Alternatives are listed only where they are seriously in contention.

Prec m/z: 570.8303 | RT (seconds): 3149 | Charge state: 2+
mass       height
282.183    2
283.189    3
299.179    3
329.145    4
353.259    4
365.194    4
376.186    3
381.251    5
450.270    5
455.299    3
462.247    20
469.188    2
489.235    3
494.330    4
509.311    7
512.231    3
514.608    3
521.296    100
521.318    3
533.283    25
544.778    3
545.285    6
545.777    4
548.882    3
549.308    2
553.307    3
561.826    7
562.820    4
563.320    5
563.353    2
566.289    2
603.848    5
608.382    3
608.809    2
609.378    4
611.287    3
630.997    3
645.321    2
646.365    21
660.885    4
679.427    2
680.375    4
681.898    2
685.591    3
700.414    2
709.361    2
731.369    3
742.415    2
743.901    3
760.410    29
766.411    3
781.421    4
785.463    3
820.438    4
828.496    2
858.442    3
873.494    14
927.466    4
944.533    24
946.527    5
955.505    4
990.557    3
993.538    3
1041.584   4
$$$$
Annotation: 282.183 = internal PAL, 365.194 = y2, 381.251 = b4, 462.247 = y3, 509.311 = internal PALNL, 521.296 = y9^2, 533.283 = y4, 561.826 = precursor-H2O^2, 608.382 = b6, 646.365 = y5, 760.410 = y6, 873.494 = y7, 944.533 = y8, 1041.584 = y9
Assignment: VPALNLAPW[Trp->Kynurenin]R (0.90)
Modified residues: oxidation to kynurenine on W9 | Molecular formula: C53H85N15O13 | Monoisotopic mass: 1139.6451 Da | Share of listed intensity explained: 62% | Bond coverage: 8 of 9 | Species: Bos taurus | Measured neutral mass: 1139.646 Da | Order not fixed by the main ion series: W9-R10

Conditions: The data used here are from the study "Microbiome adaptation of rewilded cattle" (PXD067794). Organism(s): Bos taurus. The protein sample was treated with trypsin for digestion. The instrument was timsTOF Pro.